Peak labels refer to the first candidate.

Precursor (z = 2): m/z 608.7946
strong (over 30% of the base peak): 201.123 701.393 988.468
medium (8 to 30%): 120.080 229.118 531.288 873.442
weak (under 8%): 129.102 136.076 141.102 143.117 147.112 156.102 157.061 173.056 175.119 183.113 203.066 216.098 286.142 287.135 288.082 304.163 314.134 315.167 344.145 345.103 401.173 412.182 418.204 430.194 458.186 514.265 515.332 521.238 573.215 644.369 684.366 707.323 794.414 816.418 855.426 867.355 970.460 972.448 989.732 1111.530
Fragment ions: a2 at 201.123, y9 at 988.468, y6 at 701.393, y8 at 873.442, y4 at 531.288, b2 at 229.118, y7 at 816.418, y3 at 418.204, y1 at 175.119, y9-H2O at 970.460, y5 at 644.369, b3 at 344.145, internal DGD at 288.082, y2 at 304.163, internal DGDG at 345.103, internal DG at 173.056, y2-NH3 at 287.135, y4-NH3 at 514.265, y8-H2O at 855.426, b6 at 573.215, y6-NH3 at 684.366, internal IDG at 286.142
Rank 1: DIDGDGILNER
P(correct): 0.99
Other candidates: -
Precursor error: +1.2 ppm | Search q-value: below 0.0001 | Organism: Homo sapiens | Measured neutral mass: 1215.575 Da | Peptide ends: one end was not made by the enzyme | Residues whose order the peaks leave open: D1-I2

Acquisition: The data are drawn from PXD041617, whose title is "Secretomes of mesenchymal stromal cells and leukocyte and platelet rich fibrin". The specimen is from Homo sapiens. Experimental condition: material: L-PRF conditioned medium; extract: conditioned medium, 3 kDa ultrafiltration. The digest was prepared with trypsin. Instrument: LTQ Orbitrap Elite; fragmentation: HCD.